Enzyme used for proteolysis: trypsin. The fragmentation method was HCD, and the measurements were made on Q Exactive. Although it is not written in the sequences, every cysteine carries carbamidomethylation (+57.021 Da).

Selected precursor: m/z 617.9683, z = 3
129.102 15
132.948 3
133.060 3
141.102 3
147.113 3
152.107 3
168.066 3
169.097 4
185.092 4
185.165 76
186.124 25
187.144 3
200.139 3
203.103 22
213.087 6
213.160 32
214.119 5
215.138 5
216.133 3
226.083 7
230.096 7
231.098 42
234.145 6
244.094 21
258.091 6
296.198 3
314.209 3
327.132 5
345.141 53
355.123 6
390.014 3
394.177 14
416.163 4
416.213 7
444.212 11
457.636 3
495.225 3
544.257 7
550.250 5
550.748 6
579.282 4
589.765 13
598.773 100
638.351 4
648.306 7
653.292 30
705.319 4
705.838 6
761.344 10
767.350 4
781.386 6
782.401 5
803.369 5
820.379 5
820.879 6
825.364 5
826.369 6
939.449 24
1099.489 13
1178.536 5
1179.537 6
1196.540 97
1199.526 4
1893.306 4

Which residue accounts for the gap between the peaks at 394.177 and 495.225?
Spacing 101.048 -> threonine (T), residue mass 101.048.

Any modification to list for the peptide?
No, nothing to report.

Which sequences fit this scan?
VLTENVPCGTKGTTCSK, probability 0.99

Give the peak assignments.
{"y1-H2O": 129.102, "y1": 147.113, "TT-H2O internal": 185.092, "a2": 185.165, "KG internal": 186.124, "LT-CO internal": 187.144, "TT internal": 203.103, "TE-H2O internal": 213.087, "b2": 213.160, "NV internal": 214.119, "LT internal": 215.138, "y2-H2O": 216.133, "EN-H2O internal": 226.083, "PC-CO internal": 230.096, "TE internal": 231.098, "y2": 234.145, "EN internal": 244.094, "PC internal": 258.091, "b3-H2O": 296.198, "b3": 314.209, "TEN-H2O internal": 327.132, "TEN internal": 345.141, "y3": 394.177, "PCGT internal": 416.163, "TENV internal": 444.212, "y4": 495.225, "PCGTK internal": 544.257, "y10^2": 550.250, "y10^2 iso1": 550.748, "y11-H2O^2": 589.765, "y11^2": 598.773, "b6-H2O": 638.351, "y12^2": 648.306, "y6": 653.292, "y13^2": 705.319, "y14-NH3^2": 761.344, "y7": 781.386, "y15^2": 820.379, "y15^2 iso1": 820.879, "y9": 939.449, "y10": 1099.489, "y11-H2O": 1178.536, "y11-H2O iso1": 1179.537, "y11": 1196.540}